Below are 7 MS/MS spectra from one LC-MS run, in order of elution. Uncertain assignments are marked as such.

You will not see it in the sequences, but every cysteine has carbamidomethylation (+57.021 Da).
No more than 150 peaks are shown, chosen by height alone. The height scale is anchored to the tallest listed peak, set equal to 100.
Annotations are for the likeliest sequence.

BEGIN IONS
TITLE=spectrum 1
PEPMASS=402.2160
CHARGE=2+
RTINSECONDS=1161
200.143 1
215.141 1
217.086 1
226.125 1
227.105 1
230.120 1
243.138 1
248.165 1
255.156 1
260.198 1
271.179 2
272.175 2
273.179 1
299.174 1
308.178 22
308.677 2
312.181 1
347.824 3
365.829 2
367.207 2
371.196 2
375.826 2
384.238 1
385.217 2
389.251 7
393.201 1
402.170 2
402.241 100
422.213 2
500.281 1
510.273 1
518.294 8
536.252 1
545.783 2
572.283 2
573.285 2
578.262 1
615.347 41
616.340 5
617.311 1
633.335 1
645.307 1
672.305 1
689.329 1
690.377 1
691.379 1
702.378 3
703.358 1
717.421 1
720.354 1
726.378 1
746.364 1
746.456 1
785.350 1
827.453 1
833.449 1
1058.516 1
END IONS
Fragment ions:
mz,ion
389.251,y3+
518.294,y4+
615.347,y5+
308.178,y5++
702.378,y6+
271.179,y2-NH3+
500.281,y4-H2O+
299.174,y5-H2O++
215.141,internal-TL
227.105,internal-PE
308.677,y5++ M+1
Shortlist:
1) TSPETLR (confidence 0.85)
Precursor error: -1.3 ppm
Intensity explained: 37%
Bond coverage: 4 of 6

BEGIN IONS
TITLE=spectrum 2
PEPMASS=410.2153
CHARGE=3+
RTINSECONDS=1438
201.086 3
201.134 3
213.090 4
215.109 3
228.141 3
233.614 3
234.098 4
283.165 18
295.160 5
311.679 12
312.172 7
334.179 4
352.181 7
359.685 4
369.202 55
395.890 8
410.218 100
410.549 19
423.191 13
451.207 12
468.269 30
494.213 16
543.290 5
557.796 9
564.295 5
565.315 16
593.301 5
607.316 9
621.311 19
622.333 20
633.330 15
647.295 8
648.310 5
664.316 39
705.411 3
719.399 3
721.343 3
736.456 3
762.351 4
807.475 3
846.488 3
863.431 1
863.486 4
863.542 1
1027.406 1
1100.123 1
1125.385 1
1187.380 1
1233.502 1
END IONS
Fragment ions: -
Shortlist: none found

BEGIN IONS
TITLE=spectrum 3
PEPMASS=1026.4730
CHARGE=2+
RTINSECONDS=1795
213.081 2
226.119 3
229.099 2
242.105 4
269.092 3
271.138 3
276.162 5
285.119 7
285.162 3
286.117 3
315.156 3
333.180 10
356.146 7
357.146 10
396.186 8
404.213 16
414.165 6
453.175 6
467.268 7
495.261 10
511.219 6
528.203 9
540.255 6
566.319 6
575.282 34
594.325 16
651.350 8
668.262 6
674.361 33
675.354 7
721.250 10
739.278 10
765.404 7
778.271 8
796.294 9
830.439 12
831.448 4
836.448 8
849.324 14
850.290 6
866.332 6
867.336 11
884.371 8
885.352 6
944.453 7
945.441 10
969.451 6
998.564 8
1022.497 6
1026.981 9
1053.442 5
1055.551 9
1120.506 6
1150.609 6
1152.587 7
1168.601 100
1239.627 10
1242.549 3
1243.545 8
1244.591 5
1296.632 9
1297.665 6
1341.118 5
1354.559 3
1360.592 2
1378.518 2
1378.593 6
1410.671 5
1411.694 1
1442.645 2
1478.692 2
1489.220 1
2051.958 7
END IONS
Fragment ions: -
Shortlist: none found

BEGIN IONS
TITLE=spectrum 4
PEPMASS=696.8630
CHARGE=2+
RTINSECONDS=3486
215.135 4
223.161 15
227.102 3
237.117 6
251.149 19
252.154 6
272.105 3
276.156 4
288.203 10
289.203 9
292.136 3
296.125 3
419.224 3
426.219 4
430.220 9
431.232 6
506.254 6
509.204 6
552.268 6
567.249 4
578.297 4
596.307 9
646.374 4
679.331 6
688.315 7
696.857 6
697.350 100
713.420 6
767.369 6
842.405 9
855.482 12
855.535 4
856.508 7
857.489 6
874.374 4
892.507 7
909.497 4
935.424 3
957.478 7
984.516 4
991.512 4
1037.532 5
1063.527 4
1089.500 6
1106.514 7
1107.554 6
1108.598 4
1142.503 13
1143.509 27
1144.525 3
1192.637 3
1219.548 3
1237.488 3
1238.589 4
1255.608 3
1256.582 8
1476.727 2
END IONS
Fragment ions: -
Shortlist: no confident match

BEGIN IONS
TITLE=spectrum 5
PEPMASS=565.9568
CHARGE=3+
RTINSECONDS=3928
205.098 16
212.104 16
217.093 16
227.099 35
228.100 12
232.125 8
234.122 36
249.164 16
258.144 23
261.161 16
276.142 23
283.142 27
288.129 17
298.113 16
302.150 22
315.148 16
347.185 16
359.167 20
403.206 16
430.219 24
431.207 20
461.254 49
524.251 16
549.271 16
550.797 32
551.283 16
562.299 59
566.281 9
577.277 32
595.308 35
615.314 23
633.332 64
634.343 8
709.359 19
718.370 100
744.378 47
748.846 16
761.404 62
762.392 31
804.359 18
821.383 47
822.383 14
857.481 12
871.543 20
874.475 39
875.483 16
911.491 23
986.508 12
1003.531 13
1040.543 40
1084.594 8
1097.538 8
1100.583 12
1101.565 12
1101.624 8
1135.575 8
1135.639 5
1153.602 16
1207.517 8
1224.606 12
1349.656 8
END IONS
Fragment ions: -
Shortlist: no reliable match

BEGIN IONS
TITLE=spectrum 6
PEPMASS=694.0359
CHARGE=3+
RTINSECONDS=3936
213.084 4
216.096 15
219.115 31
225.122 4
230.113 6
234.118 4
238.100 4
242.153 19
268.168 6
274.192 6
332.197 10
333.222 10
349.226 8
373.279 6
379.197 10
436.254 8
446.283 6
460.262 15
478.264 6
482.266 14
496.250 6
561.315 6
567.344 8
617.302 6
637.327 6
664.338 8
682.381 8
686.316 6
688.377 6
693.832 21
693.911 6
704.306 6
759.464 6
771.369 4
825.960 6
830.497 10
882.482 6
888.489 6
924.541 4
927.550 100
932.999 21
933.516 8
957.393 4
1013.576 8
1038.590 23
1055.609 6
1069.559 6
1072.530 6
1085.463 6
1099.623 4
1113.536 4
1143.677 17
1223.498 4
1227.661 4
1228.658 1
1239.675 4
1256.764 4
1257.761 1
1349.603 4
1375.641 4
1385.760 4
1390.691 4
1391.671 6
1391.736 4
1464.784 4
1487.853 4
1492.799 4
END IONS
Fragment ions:
mz,ion
373.279,y3+
1143.677,y10+
1256.764,y11+
882.482,y15++
932.999,y16++
216.096,b2+
1013.576,y9-NH3+
1391.671,b12-NH3+
1257.761,y11+ M+1
Shortlist:
1) SQTNYTEILSDRDALLIK (confidence 0.85)
Precursor error: +0.5 ppm
Intensity explained: 14%
Bond coverage: 5 of 17

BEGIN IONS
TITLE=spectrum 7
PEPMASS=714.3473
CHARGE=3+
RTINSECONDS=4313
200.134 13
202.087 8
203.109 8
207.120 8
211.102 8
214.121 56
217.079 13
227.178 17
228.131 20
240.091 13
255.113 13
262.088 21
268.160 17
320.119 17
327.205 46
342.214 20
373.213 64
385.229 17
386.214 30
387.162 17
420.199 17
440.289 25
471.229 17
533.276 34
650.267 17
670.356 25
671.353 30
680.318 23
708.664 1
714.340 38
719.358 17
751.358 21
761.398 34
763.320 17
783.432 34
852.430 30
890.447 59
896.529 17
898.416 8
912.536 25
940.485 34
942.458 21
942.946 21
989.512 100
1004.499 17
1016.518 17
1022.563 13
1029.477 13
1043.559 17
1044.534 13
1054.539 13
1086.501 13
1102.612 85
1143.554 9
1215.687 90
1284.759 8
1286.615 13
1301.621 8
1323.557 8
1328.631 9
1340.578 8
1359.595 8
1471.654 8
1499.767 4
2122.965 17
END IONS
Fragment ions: -
Shortlist: unidentified

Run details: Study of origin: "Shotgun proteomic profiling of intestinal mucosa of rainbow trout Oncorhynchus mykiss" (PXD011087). Sampled organism(s): Oncorhynchus mykiss. Posterior intestinal mucosa scraped, pooled from 3 fish, lysed in urea/thiourea/CHAPS buffer, FASP digestion with trypsin/Lys-C, iRT peptides spiked; microflow C18 LC on TripleTOF 5600+, information-dependent acquisition (Top-40) for library, SWATH for quantification. Cleaved with trypsin. What were the spectra measured on? TripleTOF 5600.